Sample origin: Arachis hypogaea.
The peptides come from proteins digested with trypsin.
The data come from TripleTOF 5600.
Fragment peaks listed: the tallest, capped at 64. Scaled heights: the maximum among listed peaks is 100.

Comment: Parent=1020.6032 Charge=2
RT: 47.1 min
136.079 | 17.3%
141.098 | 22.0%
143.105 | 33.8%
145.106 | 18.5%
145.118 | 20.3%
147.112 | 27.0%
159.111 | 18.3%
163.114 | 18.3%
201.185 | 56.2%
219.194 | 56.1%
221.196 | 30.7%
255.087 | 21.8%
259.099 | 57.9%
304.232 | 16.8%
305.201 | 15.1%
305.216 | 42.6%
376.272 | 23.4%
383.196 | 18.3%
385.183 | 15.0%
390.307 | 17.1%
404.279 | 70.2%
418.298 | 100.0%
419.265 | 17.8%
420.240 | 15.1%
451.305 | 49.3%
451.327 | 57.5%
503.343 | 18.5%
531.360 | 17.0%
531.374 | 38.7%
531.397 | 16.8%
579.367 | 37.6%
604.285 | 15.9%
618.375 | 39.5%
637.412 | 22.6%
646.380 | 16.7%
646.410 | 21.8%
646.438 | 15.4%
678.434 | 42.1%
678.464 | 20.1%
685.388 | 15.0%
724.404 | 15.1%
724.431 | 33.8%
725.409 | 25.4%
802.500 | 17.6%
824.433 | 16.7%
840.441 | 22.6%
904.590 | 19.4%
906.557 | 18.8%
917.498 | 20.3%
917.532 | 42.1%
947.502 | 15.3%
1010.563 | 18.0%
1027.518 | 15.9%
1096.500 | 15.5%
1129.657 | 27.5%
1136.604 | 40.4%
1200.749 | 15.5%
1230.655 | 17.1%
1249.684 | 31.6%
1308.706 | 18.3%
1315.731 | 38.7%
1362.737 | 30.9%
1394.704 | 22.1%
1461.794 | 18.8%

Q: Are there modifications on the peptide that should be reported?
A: Yes, specifically an iTRAQ 8-plex tag on the N-terminus and an iTRAQ 8-plex tag on K12.

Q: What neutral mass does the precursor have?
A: By the relation M = (m/z − 1.00728) × 2, M is 2039.192 Da.

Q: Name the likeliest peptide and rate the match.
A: (itraq8)-ILFLDDDIIVQK(itraq8) (firm)

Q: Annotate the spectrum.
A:
390.307	a1+
418.298	b1+
451.327	y1+
531.374	b2+
579.367	y2+
678.434	y3+
904.590	y5+
906.557	b5+
1136.604	b7+
1249.684	b8+

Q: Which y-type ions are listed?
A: y1, y2, y3 and y5.

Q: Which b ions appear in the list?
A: b1, b2, b5, b7 and b8.

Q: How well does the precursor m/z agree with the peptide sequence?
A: By calculation the m/z is 1020.6137, which means an error of -10.3 ppm.

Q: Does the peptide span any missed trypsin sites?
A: Zero missed sites.